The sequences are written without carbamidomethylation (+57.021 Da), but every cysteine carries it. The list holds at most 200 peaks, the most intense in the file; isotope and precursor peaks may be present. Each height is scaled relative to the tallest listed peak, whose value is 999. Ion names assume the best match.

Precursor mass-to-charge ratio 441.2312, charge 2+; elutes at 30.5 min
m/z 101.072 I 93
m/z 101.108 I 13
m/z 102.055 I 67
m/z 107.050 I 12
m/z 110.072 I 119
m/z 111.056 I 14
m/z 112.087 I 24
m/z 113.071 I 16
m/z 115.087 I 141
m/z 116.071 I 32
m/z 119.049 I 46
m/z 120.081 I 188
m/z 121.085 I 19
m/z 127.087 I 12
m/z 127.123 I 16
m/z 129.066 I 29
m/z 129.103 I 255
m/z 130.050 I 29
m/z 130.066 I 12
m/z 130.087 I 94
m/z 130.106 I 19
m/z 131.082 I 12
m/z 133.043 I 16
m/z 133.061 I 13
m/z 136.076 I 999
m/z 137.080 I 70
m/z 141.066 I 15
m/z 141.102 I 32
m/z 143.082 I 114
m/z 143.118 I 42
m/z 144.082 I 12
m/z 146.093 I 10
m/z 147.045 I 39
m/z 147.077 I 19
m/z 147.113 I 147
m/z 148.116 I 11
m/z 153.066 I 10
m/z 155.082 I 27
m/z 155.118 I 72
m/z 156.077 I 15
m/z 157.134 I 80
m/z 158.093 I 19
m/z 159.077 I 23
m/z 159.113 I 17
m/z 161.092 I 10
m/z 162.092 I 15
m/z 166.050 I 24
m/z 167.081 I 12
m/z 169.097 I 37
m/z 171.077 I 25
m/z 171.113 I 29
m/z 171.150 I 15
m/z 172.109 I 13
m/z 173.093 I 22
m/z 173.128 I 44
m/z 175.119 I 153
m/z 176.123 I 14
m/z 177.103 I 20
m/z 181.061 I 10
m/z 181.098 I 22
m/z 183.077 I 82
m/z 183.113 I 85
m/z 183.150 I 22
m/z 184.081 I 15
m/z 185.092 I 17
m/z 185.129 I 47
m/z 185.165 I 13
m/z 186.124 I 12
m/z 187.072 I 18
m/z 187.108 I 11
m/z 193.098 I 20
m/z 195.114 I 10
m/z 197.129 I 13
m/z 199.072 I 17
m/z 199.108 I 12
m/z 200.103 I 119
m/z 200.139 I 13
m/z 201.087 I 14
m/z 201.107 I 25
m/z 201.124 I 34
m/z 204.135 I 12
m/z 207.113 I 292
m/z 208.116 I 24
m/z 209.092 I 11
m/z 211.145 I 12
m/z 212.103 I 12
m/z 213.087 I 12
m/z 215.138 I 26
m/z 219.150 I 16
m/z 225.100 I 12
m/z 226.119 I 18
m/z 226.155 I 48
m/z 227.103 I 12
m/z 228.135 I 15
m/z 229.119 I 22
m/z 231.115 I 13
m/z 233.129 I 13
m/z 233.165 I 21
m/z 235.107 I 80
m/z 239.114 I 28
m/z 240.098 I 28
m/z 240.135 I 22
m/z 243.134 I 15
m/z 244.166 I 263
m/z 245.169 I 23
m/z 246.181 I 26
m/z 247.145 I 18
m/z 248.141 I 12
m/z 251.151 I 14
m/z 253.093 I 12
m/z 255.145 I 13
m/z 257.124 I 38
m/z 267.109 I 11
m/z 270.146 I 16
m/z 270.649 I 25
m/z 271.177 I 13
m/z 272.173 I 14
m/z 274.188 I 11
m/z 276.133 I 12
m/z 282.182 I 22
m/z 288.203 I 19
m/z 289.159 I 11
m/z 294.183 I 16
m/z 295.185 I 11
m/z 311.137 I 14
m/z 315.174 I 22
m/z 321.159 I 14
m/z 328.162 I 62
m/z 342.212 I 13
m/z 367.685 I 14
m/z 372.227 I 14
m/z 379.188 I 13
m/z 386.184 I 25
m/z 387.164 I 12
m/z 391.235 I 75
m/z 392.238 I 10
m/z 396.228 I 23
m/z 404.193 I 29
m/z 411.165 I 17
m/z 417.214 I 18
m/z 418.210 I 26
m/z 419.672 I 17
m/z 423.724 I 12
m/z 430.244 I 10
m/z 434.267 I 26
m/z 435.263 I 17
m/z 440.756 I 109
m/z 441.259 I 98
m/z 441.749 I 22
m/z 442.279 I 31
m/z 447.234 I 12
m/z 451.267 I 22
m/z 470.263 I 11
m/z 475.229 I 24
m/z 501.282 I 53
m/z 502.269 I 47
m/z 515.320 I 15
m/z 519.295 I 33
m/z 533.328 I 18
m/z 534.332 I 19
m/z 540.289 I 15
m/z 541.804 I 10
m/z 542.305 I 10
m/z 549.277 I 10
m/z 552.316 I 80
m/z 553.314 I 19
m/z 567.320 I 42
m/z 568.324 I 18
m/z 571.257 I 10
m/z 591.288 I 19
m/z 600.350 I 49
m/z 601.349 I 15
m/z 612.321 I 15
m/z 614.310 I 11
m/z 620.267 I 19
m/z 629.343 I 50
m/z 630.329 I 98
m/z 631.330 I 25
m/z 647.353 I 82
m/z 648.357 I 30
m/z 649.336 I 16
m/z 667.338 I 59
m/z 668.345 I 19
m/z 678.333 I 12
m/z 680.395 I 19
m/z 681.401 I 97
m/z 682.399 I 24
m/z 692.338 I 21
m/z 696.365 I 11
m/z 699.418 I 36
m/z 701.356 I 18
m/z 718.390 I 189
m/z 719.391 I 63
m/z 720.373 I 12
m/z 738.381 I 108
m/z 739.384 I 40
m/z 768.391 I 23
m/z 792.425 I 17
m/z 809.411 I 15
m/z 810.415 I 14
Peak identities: 136.076 immonium Y; 207.113 a2; 244.166 y2; 129.103 y1-18; 718.390 y6; 120.081 immonium F; 147.113 y1; 200.103 int. AQ; 630.329 y5-17; 130.087 y1-17; 101.072 immonium Q; 647.353 y5; 235.107 b2; 391.235 y3; 137.080 immonium Y+i; 719.391 y6+i; 328.162 int. AQQ; 501.282 y4-18; 226.155 y2-18; 502.269 y4-17; 257.124 int. QQ; 519.295 y4; 648.357 y5+i; 404.193 int. QQF; 631.330 y5-17+i; 201.107 int. AQ+i; 208.116 a2+i; 475.229 int. AQQF; 245.169 y2+i; 121.085 immonium F+i; 701.356 y6-17; 101.108 immonium K; 172.109 int. AQ-28; 248.141 int. QF-28; 276.133 int. QF; 148.116 y1+i; 392.238 y3+i
Shortlist:
  YAQQFPK, 0.99
Modified residues: none; Molecular formula: C42H60N10O11; Theoretical neutral mass: 880.4443 Da; Mass error: +4.0 ppm; Explained intensity: 46%; Bonds covered: 6 of 6; Neutral mass: 880.448 Da; Residues whose order the peaks leave open: none

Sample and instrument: Enzyme: trypsin. Which instrument and fragmentation? Q Exactive and HCD.